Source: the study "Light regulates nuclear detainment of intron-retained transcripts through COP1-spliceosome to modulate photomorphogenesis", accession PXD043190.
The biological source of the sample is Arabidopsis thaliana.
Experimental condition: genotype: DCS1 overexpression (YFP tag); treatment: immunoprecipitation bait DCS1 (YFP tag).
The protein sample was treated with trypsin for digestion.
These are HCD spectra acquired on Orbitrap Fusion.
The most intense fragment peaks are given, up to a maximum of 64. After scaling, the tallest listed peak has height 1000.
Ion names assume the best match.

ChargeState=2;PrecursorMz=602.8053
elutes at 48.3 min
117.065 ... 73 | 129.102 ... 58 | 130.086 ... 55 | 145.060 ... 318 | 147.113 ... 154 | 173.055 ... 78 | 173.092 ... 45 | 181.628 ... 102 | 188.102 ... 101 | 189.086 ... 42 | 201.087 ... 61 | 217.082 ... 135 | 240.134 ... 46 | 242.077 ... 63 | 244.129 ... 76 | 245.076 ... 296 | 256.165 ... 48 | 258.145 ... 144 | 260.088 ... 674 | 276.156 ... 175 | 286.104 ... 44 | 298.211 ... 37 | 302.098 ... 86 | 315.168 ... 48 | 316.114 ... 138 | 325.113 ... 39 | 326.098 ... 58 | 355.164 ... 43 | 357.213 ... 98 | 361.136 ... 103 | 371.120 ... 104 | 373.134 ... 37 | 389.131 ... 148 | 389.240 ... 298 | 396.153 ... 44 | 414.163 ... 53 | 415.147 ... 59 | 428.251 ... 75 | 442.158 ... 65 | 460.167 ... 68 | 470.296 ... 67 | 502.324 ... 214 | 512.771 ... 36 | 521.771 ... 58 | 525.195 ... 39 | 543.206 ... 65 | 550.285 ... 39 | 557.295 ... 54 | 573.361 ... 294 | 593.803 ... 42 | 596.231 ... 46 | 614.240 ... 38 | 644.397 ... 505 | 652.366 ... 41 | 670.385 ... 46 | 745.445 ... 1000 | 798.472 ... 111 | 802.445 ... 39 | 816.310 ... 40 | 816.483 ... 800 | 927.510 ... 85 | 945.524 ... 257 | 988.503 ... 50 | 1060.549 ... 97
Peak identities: 147.113: y1, 276.156: y2, 389.240: y3, 502.324: y4, 573.361: y5, 644.397: y6, 745.445: y7, 816.483: y8, 945.524: y9, 1060.549: y10, 145.060: b2, 260.088: b3, 389.131: b4, 460.167: b5, 129.102: y1-H2O, 130.086: y1-NH3, 258.145: y2-H2O, 798.472: y8-H2O, 927.510: y9-H2O, 521.771: y10-H2O²⁺, 550.285: y11-H2O²⁺, 242.077: b3-H2O, 371.120: b4-H2O, 442.158: b5-H2O, 543.206: b6-H2O, 614.240: b7-H2O, 117.065: a2, 361.136: a4, 593.803: precursor-H2O²⁺, 173.055: GD internal, 173.092: AT internal, 201.087: EA internal, 217.082: DE-CO internal, 244.129: ATA internal, 245.076: DE internal, 256.165: AAL internal, 298.211: ALL internal, 302.098: GDE internal, 315.168: ATAA internal, 316.114: DEA internal, 357.213: TAAL internal, 373.134: GDEA internal
Call: SGDEATAALLEK, very strong
Calculated monoisotopic mass: 1203.5983 Da
Error: -1.9 ppm
Share of listed intensity explained: 86%
Backbone bonds with an ion: 10 of 11
Residues the ladder does not order: S1-G2